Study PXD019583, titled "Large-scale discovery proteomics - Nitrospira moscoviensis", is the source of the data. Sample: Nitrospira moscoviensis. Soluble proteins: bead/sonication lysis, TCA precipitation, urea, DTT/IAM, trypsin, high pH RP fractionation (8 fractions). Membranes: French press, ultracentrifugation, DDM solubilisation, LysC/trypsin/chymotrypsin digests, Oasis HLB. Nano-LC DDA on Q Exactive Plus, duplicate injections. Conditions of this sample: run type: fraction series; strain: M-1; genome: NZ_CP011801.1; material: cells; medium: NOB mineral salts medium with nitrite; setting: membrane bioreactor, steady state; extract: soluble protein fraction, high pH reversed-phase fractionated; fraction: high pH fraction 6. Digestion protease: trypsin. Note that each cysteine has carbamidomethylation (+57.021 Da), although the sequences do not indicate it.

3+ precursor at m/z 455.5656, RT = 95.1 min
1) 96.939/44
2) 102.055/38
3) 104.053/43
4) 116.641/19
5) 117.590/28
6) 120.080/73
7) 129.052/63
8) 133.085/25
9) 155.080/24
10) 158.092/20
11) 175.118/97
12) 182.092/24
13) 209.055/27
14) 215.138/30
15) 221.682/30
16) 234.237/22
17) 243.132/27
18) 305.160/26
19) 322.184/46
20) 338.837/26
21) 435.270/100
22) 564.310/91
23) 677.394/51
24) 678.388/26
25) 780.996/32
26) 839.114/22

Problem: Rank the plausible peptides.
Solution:
1. QAMEEVLELFR [99%]

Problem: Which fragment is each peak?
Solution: 102.055 [imm. E], 104.053 [imm. M], 120.080 [imm. F], 158.092 [y1-NH3], 175.118 [y1], 182.092 [b2-H2O], 215.138 [LE-CO internal], 243.132 [LE internal], 305.160 [y2-NH3], 322.184 [y2], 435.270 [y3], 564.310 [y4], 677.394 [y5]

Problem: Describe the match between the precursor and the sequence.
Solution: theoretical_mz=455.5675; error=-4.1 ppm.

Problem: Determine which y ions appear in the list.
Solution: y1, y2, y3, y4 and y5.

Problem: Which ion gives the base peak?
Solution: The peak at m/z 435.270 is y3: the last 3 residues (LFR), charge 1+.